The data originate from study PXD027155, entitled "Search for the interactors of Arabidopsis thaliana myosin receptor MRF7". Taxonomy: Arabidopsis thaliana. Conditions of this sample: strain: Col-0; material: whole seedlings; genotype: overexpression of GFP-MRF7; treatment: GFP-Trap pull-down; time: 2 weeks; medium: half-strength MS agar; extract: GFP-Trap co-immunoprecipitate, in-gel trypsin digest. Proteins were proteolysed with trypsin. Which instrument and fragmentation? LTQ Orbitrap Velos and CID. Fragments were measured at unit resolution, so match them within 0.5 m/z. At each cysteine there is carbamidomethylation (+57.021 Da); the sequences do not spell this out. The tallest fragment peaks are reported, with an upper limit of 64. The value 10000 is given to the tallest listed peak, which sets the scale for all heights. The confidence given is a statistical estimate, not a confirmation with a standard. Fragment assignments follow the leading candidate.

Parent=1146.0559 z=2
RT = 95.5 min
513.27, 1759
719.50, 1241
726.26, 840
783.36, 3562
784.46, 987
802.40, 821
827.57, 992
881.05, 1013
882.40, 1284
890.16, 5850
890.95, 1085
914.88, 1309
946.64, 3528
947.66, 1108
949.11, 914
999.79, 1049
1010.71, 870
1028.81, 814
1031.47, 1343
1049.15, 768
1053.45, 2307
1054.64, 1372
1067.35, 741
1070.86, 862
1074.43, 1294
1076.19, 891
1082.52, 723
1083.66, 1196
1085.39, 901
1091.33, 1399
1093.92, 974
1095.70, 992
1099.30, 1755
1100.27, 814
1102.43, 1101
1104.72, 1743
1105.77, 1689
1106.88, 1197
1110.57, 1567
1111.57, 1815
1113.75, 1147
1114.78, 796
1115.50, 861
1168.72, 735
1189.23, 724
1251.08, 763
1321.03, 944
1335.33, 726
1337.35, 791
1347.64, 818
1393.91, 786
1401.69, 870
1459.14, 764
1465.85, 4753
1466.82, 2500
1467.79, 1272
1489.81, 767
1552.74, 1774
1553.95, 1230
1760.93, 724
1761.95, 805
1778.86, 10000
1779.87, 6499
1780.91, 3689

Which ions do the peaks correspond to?
y5 726.26, y6 783.36, y7 882.40, y9 1053.45, y13 1465.85, y14 1552.74, y16 1778.86, y16 2+ 890.16, y17 2+ 946.64, y18 2+ 1010.71, y20 2+ 1102.43, b5 513.27, y16-H2O 1760.93, y16-H2O 2+ 881.05, y6 M+1 784.46, y9 M+1 1054.64, y13 M+1 1466.82, y16-H2O M+1 1761.95, y16 M+1 1779.87

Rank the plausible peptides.
SAIQLPESPAEDGNVGQM(+15.99)LYR [almost certain]

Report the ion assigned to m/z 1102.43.
The peak at m/z 1102.43 comes from y20 2+, that is, the last 20 residues (AIQLPESPAEDGNVGQMLYR), charge 2+.

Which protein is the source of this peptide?
(thale cress) hypothetical protein (At1g52510, A0A178W824), residues 74 to 94 (shared; other genes: 2).